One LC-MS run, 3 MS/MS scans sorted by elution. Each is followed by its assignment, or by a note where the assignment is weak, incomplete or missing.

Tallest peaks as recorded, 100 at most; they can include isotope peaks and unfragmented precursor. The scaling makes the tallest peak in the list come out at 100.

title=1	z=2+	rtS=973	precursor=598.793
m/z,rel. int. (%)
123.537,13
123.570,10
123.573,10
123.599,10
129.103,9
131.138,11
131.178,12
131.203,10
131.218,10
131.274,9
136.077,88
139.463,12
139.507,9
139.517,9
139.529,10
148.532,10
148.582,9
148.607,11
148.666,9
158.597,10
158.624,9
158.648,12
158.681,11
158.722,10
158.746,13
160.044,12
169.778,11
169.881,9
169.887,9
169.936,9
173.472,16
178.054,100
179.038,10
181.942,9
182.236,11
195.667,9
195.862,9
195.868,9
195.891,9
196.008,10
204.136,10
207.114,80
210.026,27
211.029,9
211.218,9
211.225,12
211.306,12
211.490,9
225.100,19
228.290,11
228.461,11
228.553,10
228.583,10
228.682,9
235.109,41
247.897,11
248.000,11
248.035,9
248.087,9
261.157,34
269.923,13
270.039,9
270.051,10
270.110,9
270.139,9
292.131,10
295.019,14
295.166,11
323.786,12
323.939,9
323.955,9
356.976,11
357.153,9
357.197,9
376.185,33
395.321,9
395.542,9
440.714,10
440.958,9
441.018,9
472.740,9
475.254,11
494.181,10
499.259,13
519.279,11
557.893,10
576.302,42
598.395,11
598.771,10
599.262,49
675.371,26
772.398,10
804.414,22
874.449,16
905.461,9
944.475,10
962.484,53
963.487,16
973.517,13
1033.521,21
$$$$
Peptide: YAGTEVTVDGK(cam), 40%; alternatively YAGTEVTVD(cam)GK, 30%; alternatively another sequence or form, 30%
Localization is not certain.
Observed mass: 1195.571 Da
Annotation (best match): {"136.077": "imm. Y", "207.114": "a2", "962.484": "y9", "576.302": "y5", "235.109": "b2", "261.157": "y2", "376.185": "y3", "675.371": "y6", "804.414": "y7", "1033.521": "y10", "963.487": "y9 M+1", "475.254": "y4", "292.131": "b3", "204.136": "y1", "944.475": "y9-H2O", "905.461": "y8", "472.740": "y9-H2O++"}

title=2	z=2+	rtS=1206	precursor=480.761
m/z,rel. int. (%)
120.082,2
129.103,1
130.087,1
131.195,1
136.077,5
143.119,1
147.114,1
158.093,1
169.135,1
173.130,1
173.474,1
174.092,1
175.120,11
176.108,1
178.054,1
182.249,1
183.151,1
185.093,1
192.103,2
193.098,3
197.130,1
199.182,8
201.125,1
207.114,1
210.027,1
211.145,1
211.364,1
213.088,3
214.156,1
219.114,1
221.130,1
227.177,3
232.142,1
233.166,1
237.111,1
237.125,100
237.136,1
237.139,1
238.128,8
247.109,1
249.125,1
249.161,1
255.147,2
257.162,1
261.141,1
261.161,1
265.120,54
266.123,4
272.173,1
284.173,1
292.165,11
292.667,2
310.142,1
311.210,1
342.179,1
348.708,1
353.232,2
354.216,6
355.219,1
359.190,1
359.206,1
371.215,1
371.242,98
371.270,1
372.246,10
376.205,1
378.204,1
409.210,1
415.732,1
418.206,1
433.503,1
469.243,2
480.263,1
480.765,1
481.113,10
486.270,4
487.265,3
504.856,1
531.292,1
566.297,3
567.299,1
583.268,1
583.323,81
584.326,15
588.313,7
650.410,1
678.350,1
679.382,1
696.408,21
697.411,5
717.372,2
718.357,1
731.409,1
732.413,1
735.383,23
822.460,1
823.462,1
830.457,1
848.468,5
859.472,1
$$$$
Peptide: TYIPDPVR, 99%
Protein match: Elongation factor Tu (tufA, Q1Q123); Taxon: Kuenenia stuttgartiensis; Observed mass: 959.507 Da; Residues whose order the peaks leave open: P6-V7
Annotation: {"237.125": "a2", "371.242": "y3", "583.323": "y5", "265.120": "b2", "696.408": "y6", "584.326": "y5 M+1", "292.165": "y5++", "175.120": "y1", "372.246": "y3 M+1", "238.128": "a2 M+1", "354.216": "y3-NH3", "136.077": "imm. Y", "697.411": "y6 M+1", "486.270": "y4", "266.123": "b2 M+1", "566.297": "y5-NH3", "213.088": "int. PD", "353.232": "y3-H2O", "292.667": "y5++ M+1", "469.243": "y4-NH3", "348.708": "y6++", "185.093": "int. PD-CO", "197.130": "int. PV", "169.135": "int. PV-CO", "378.204": "b3", "859.472": "y7", "679.382": "y6-NH3", "409.210": "int. PDPV", "211.145": "int. IP", "257.162": "y2-NH3", "158.093": "y1-NH3", "247.109": "b2-H2O", "310.142": "int. PDP", "480.765": "precursor++", "567.299": "y5-NH3 M+1", "355.219": "y3-NH3 M+1", "183.151": "int. IP-CO"}

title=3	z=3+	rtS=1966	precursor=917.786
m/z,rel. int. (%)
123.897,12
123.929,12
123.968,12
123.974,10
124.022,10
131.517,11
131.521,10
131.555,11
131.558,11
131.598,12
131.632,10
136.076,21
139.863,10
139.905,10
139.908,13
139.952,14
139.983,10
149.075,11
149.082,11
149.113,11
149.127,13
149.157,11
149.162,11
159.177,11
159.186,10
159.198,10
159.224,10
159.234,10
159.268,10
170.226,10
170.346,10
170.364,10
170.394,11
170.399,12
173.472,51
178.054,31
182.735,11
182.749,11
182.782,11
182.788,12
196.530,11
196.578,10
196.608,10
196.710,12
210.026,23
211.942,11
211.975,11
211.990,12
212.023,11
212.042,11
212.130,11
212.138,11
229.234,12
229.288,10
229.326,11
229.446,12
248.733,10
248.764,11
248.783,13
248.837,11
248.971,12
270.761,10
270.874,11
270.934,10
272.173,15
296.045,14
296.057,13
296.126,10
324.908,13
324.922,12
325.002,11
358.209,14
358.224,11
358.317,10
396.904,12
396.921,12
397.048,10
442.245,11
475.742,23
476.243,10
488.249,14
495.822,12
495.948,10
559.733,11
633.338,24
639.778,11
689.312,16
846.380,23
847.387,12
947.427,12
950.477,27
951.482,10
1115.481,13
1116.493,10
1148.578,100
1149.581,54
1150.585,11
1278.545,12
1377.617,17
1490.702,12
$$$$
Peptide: FHEGFIDPGDYVIIPTPGYPPYTR, 90%
Protein match: LL-diaminopimelate aminotransferase (dapC, Q1Q3U7); Taxon: Kuenenia stuttgartiensis; Observed mass: 2750.336 Da; Residues whose order the peaks leave open: F1-D7, P8-D10, P15-T16, P17-Y19, P20-R24
Annotation: {"1148.578": "y10", "1149.581": "y10 M+1", "950.477": "y8", "633.338": "y5", "846.380": "b7", "475.742": "y8++", "136.076": "imm. Y", "1377.617": "b12", "689.312": "b12++", "1115.481": "b10", "1278.545": "b11", "847.387": "b7 M+1", "1490.702": "b13", "1150.585": "y10 M+2", "639.778": "b11++", "476.243": "y8++ M+1", "951.482": "y8 M+1", "1116.493": "b10 M+1"}

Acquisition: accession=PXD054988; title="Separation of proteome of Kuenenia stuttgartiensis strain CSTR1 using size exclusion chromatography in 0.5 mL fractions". Sampled organism(s): Candidatus Kuenenia stuttgartensis. The sample: run type: fraction series; strain: CSTR1; material: cell extract; extract: size exclusion fraction F18 (0.5 mL); fraction: F18. Digestion of the proteins employed trypsin. How were the spectra acquired? On Orbitrap Fusion, using HCD.